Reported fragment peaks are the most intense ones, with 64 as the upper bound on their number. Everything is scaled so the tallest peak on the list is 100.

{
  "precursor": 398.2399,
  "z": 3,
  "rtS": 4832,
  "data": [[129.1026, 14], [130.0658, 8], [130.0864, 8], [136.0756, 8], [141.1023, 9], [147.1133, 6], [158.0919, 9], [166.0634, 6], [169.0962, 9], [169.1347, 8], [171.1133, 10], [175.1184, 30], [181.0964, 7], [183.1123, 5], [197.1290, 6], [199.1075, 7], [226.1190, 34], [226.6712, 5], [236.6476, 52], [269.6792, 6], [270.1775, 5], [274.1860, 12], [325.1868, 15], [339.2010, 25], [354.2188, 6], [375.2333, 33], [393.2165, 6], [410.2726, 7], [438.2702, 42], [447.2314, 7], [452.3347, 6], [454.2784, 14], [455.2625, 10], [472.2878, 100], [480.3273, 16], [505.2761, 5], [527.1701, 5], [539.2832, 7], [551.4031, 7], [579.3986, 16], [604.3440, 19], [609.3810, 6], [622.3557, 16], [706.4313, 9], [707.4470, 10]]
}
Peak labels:
y1 +R: 175.1184
y2 +V: 274.1860
y3 +T: 375.2333
y4 +P: 472.2878
y4++: 236.6476
b2 +VP: 197.1290
b3 +Q: 325.1868
b4 +L: 438.2702
b6 +PS: 622.3557
y1-NH3: 158.0919
y4-H2O: 454.2784
y4-NH3: 455.2625
b6-H2O: 604.3440
a2: 169.1347
a4: 410.2726
int(PT-CO): 171.1133
int(PT-H2O): 181.0964
int(PT): 199.1075
int(PQ): 226.1190
int(PQL): 339.2010
Proposed peptide: VPQLPSVPTVR
Match confidence: 0.98
Also possible: none
PTMs: none
Chemical formula: C54H93N15O15
Precursor mass error: +0.3 ppm
Intensity explained: 70%
Bonds covered: 8 of 10
Protein match: Extra-cytoplasmic Solute Receptor (bug, Q1LIR8)
Protein positions: 238-248
Taxon: Cupriavidus metallidurans
Stretches of unproven order: V1-P2, P5-S6

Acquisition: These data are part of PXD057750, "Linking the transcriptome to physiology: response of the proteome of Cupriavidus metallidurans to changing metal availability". The origin of the sample is Cupriavidus metallidurans CH34. Sample conditions: medium: Tris-buffered mineral salt medium with sodium gluconate. Proteins were proteolysed with trypsin. The mass spectrometer used was Orbitrap Exploris 480, with HCD as the fragmentation method.